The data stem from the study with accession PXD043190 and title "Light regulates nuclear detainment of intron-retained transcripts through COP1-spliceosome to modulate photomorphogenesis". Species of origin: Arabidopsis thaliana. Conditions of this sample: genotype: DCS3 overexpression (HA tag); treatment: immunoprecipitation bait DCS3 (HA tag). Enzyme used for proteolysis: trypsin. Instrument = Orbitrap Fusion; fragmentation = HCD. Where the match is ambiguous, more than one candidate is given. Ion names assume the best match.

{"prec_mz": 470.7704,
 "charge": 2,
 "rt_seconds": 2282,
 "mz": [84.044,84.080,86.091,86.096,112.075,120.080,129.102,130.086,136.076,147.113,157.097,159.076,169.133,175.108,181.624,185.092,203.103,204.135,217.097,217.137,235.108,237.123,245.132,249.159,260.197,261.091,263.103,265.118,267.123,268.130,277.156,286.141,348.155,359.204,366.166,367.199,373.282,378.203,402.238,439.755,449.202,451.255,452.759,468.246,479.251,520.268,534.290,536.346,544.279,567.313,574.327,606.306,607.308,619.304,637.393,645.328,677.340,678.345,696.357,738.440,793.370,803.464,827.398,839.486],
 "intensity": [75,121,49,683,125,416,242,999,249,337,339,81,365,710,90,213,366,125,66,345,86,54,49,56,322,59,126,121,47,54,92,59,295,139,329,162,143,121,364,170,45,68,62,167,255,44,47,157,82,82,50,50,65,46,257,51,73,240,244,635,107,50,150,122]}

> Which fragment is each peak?
84.080 imm K-NH3
86.096 imm L/I
129.102 y(1)-H2O
130.086 y(1)-NH3
136.076 imm Y
147.113 y(1)
175.108 a(2)
185.092 b(2)-H2O
203.103 b(2)
237.123 internal TY-CO
249.159 internal YL-CO
260.197 y(2)
265.118 internal TY
277.156 internal YL
286.141 b(3)-H2O
348.155 internal TTY-H2O
366.166 internal TTY
373.282 y(3)
378.203 internal TYL
479.251 internal TTYL
536.346 y(4)
637.393 y(5)
738.440 y(6)
839.486 y(7)

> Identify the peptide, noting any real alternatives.
TTTTYLIK
Posterior probability: 99%
Another precursor seems to contribute: IMEVTYGK, charge 2, m/z 470.74; its peaks: y(2) 204.135, b(2) 245.132, y(3) 367.199, y(4) 468.246, y(5) 567.313, y(6) 696.357, y(7) 827.398